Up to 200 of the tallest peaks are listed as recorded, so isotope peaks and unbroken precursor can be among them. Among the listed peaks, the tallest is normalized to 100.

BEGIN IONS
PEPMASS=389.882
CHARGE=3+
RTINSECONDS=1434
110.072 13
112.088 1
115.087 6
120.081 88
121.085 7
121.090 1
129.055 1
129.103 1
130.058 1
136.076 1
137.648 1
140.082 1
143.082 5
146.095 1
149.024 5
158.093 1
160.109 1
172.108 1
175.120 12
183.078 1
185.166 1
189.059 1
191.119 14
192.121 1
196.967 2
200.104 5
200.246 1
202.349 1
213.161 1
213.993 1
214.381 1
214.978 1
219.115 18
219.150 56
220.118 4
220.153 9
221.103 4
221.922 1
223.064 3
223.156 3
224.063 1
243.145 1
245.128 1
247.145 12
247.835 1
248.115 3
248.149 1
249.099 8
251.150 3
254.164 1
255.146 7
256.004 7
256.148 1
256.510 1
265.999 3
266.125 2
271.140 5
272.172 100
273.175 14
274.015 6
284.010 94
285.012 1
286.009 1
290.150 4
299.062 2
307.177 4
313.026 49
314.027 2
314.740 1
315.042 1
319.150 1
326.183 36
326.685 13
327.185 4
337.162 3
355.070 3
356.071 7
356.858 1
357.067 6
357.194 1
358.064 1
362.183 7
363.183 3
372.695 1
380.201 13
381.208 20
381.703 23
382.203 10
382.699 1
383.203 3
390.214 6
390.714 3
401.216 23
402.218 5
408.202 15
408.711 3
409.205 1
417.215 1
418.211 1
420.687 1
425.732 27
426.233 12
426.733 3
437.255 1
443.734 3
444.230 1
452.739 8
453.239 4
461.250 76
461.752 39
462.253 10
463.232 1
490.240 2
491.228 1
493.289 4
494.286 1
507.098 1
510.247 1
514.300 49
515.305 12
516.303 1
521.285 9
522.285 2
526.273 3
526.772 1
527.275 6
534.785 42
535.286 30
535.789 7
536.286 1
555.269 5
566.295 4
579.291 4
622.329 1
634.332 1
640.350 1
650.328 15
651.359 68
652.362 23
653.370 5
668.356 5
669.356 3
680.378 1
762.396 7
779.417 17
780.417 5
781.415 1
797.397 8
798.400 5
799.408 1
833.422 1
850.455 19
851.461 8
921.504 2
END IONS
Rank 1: VFAAQHIEPR, high, 99%
Modified residues: none; Molecular formula: C53H82N16O14; Matched intensity: 74%; Backbone bonds with an ion: 9 of 9; Organism: Homo sapiens; Measured neutral mass: 1166.624 Da
Identified fragments:
272.172  y2
120.081  imm(F)
461.250  y8++
651.359  y5
219.150  a2
514.300  y4
534.785  y9++
461.752  y8++ isotope
326.183  y5++
535.286  y9++ isotope
425.732  y7++
401.216  y3
381.703  y6-NH3++
652.362  y5 isotope
381.208  y6-H2O++
850.455  y7
219.115  internal FA
779.417  y6
408.202  internal AAQH
273.175  y2 isotope
191.119  internal FA-CO
110.072  imm(H)
326.685  y5++ isotope
515.305  y4 isotope
247.145  b2
426.233  y7++ isotope
175.120  y1
382.203  y6-NH3++ isotope
462.253  y8++ 2nd isotope
220.153  a2 isotope
452.739  y8-NH3++
851.461  y7 isotope
255.146  y2-NH3
762.396  y6-NH3
535.789  y9++ 2nd isotope
121.085  imm(F) isotope
115.087  internal AA-CO
780.417  y6 isotope
200.104  internal AQ
653.370  y5 2nd isotope
143.082  internal AA
402.218  y3 isotope
271.140  internal AAQ
290.150  internal FAA
453.239  y8-NH3++ isotope
220.118  internal FA isotope
327.185  y5++ 2nd isotope
526.273  y9-NH3++
251.150  internal HI
337.162  internal AQH
223.156  internal HI-CO
383.203  y3-H2O
426.733  y7++ 2nd isotope
266.125  internal QH
418.211  internal FAAQ
158.093  y1-NH3
356.858  y9+++
781.415  y6 2nd isotope
526.772  y9-NH3++ isotope
192.121  internal FA-CO isotope
634.332  y5-NH3
248.149  b2 isotope
417.215  y7-NH3++
409.205  internal AAQH isotope
833.422  y7-NH3
536.286  y9++ 3rd isotope
256.148  y2-NH3 isotope
357.194  y9+++ isotope
112.088  imm(R-NH3)
254.164  y2-H2O
172.108  internal AQ-CO

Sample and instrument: Organism(s): Homo sapiens. Frag. method: HCD.